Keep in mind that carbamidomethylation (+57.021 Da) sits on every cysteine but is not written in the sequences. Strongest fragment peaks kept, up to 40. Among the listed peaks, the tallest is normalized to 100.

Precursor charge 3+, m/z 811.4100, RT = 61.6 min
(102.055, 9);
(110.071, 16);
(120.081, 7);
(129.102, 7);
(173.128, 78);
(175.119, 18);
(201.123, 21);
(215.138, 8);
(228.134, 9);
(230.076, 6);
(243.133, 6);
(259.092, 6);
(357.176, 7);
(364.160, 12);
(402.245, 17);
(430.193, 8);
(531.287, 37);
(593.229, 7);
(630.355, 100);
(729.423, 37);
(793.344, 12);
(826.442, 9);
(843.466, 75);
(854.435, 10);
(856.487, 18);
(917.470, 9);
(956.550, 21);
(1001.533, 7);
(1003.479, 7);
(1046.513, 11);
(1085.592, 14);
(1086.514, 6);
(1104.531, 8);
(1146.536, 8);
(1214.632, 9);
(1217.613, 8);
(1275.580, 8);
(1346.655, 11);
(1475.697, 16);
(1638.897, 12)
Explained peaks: 175.119 [y1], 402.245 [y3], 531.287 [y4], 630.355 [y5], 729.423 [y6], 843.466 [y7], 956.550 [y8], 1085.592 [y9], 1214.632 [y10], 1638.897 [y14], 1001.533 [y17++], 201.123 [b2], 430.193 [b4], 793.344 [b7], 1003.479 [b9], 1104.531 [b10], 1217.613 [b11], 1346.655 [b12], 1475.697 [b13], 826.442 [y7-NH3], 1086.514 [b10-H2O], 173.128 [a2], 215.138 [internal-LT], 228.134 [internal-IN], 230.076 [internal-ND], 243.133 [internal-LE], 259.092 [internal-EE], 357.176 [internal-ELN], 364.160 [internal-PEH], 102.055 [imm. E], 110.071 [imm. H]
Possible identities:
1. SINDPEHPLTLEELNVVEQVR picked at isotope +1 | 0.90
Modifications: none
Matched intensity: 88%
Bonds covered: 14 of 20
Protein: Cytosolic iron-sulfur assembly component 2B (CIAO2B, Q9Y3D0)
Protein's organism: Homo sapiens
Measured neutral mass: 2431.208 Da (M+1 peak)
Order taken from the database: S1-I2, N3-D4, P5-H7, P8-L9, Q19-V20

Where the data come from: The specimen is from Homo sapiens. Conditions of this sample: strain: HEK293; material: cells; extract: total proteome; method: SILAC labelling; fraction: 03. Enzyme: trypsin. The fragmentation method was HCD.